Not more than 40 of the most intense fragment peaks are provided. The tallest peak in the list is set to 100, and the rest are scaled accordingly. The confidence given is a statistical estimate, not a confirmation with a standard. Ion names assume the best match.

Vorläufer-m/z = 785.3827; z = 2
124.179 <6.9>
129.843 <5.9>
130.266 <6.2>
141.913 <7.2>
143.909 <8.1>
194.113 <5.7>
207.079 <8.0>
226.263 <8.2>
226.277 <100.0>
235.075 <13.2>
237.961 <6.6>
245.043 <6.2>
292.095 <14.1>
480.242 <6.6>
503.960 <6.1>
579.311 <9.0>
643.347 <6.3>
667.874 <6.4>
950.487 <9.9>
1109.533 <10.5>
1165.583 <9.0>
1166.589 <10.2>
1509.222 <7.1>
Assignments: y4 = 480.24, y5 = 579.31, y9 = 950.49, y11 = 1165.58, b2 = 235.08, b3 = 292.10, a2 = 207.08, y11 M+1 = 1166.59
Suggested sequence: M(ox)SGLNTSNAVVAFDK
P(correct): 90%
Mods: oxidation on M1; Precursor mass error: +0.2 ppm; Bonds covered: 6 of 14; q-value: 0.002; Protein: Chloroplast vesicle-inducing protein in plastids 1 (CHLRE_13g583550v5, Q66YD0); Protein positions: 193-207; Species: Chlamydomonas reinhardtii; Cleavage: one end was not made by the enzyme; Residues whose order the peaks leave open: M1-S2, N5-T6, S7-V10, A12-K15

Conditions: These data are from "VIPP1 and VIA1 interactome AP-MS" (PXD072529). The study covers Synechocystis sp. PCC 6803 and Chlamydomonas reinhardtii. Experimental condition: extract: co-immunoprecipitation eluate, in-gel trypsin digest. The digest was prepared with trypsin. Fragmented by HCD.